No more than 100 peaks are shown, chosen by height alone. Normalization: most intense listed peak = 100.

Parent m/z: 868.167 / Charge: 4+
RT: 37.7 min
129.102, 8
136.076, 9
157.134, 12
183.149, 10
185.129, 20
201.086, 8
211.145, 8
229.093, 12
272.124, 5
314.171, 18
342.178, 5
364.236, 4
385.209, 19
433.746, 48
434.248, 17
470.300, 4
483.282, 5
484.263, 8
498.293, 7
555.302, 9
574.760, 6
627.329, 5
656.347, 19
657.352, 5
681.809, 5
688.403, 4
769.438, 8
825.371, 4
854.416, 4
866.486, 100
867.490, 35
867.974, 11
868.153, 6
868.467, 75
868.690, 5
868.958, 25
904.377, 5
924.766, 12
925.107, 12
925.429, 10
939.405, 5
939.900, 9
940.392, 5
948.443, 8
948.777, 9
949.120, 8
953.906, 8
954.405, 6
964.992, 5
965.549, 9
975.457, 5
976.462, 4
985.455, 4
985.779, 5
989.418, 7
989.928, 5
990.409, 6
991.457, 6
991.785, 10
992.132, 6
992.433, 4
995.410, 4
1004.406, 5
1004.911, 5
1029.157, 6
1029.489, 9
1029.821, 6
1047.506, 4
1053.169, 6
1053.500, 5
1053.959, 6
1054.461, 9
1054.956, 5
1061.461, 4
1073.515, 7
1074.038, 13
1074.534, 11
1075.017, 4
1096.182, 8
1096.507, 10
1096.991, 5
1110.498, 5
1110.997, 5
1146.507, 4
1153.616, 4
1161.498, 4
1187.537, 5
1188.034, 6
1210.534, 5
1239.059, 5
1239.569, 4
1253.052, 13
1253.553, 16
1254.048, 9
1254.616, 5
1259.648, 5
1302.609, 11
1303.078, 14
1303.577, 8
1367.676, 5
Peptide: LAEALEAPISDVDGMVIGGHSDTGMVPLTAHATR with a calcium ion in place of two protons (+37.947 Da); the site is not settled - fairly confident
From protein: Malate dehydrogenase (mdh, F0RGC3); Position in protein: 156-189; Measured neutral mass: 3468.639 Da
Ions assigned: 484.263 [y4]; 555.302 [y5]; 656.347 [y6]; 769.438 [y7]; 866.486 [y8]; 433.746 [y8++]; 965.549 [y9]; 483.282 [y9++]; 1153.616 [y11]; 854.416 [y17++]; 924.766 [y27+++]; 948.443 [y28+++]; 991.457 [y29+++]; 1029.157 [y30+++]; 185.129 [b2]; 314.171 [b3]; 385.209 [b4]; 498.293 [b5]; 1187.537 [b24++]; 1253.052 [b25++]; 157.134 [a2]; 470.300 [a5]; 183.149 [PI-CO internal]; 201.086 [AE internal]; 211.145 [PI internal]; 272.124 [AEA internal]; 434.248 [y8++ iso1]; 657.352 [y6 iso1]; 867.490 [y8 iso1]; 925.107 [y27+++ iso1]; 948.777 [y28+++ iso1]; 949.120 [y28+++ iso2]; 991.785 [y29+++ iso1]; 1029.489 [y30+++ iso1]; 1029.821 [y30+++ iso2]; 1188.034 [b24++ iso1]; 1253.553 [b25++ iso1]; 1254.048 [b25++ iso2]

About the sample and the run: Organisms in this study: Cellulophaga lytica and Pseudosulfitobacter pseudonitzschiae. The sample: material: cells from agar colonies; medium: RMAR agar (1.2% agar). The digest was prepared with trypsin. Instrument and fragmentation method: Orbitrap Exploris 480, HCD.